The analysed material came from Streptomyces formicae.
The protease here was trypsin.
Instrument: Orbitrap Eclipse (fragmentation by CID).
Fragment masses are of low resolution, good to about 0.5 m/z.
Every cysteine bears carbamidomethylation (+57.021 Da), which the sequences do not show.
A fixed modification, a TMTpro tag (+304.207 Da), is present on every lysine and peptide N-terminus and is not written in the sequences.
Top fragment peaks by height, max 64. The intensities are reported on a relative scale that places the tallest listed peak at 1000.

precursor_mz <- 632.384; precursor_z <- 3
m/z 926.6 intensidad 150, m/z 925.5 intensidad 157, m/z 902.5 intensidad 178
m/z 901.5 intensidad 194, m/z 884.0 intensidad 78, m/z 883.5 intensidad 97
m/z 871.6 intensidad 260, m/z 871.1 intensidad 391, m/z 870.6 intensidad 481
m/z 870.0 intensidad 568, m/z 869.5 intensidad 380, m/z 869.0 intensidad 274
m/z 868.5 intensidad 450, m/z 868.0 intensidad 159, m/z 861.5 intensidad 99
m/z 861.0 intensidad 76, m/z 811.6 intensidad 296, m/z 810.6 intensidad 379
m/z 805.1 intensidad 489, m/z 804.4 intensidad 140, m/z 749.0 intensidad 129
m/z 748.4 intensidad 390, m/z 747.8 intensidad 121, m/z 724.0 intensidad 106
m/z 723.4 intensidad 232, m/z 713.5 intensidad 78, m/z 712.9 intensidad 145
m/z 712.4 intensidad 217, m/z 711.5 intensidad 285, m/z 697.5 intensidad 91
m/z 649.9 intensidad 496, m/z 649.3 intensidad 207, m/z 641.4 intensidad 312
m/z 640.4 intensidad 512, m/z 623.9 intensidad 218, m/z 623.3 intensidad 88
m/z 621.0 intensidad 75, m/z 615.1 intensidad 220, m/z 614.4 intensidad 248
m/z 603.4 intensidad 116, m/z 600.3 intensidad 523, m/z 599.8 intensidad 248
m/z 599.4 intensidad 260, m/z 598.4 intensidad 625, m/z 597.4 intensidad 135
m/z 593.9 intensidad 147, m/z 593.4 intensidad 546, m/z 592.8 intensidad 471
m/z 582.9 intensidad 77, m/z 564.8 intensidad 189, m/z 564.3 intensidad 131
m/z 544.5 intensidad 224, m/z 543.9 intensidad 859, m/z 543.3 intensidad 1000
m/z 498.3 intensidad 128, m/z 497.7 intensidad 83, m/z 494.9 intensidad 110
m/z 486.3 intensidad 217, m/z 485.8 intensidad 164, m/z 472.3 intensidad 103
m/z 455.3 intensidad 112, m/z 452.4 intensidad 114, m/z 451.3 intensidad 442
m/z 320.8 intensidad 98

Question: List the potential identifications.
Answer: RGLPLEDVAPAALLR (prob. 0.99)

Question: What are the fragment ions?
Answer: [(472.3, "y4"), (543.3, "y5 +A"), (640.4, "y6 +P"), (711.5, "y7 +A"), (810.6, "y8 +V"), (925.5, "y9 +D"), (485.8, "b6++"), (592.8, "b8++ +DV"), (804.4, "b13++"), (861.0, "b14++ +L"), (614.4, "b3-NH3"), (603.4, "a3")]